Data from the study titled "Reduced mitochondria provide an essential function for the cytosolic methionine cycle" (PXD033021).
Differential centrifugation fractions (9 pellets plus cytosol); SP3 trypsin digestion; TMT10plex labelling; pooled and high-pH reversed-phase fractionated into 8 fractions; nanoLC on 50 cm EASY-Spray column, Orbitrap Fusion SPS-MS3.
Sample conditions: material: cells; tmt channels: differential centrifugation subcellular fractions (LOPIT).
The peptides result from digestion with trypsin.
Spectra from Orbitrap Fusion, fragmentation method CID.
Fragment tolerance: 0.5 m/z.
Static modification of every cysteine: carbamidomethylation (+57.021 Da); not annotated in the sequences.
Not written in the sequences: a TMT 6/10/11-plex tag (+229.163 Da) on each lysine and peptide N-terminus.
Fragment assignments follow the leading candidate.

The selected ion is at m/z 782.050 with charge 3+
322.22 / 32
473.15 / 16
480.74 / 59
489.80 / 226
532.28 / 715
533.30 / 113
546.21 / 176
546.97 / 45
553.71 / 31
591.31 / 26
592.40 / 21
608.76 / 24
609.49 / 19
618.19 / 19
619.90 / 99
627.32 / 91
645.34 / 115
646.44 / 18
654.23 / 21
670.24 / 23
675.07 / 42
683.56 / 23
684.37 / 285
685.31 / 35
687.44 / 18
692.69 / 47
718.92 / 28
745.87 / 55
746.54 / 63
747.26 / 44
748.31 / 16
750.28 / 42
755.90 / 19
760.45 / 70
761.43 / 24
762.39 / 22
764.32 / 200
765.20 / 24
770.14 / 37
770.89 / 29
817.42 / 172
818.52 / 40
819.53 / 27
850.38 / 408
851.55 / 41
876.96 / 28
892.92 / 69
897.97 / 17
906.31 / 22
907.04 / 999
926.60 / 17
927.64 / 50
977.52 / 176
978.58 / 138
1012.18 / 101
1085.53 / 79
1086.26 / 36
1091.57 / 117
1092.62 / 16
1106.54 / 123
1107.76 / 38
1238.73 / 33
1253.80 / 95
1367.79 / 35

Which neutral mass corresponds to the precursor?
2343.128 Da = 3 × (m/z − 1.00728).

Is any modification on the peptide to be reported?
Negative.

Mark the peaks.
m/z 322.22: y2
m/z 532.28: y4
m/z 645.34: y5
m/z 760.45: y6
m/z 817.42: y7
m/z 977.52: y8
m/z 1106.54: y9
m/z 553.71: y9 2+
m/z 1253.80: y10
m/z 627.32: y10 2+
m/z 1091.57: b7
m/z 546.21: b7 2+
m/z 1238.73: b8
m/z 619.90: b8 2+
m/z 1367.79: b9
m/z 764.32: b10 2+
m/z 850.38: b12 2+
m/z 907.04: b13 2+
m/z 1012.18: b15 2+
m/z 1085.53: b16 2+
m/z 533.30: y4 13C
m/z 646.44: y5 13C
m/z 761.43: y6 13C
m/z 818.52: y7 13C
m/z 978.58: y8 13C
m/z 1092.62: b7 13C

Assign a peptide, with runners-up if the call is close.
#1 HMYTSEIFECGDLPLFR, 99%

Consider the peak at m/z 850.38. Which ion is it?
Peak m/z 850.38 -> b12 2+: the first 12 residues (HMYTSEIFECGD), charge 2+.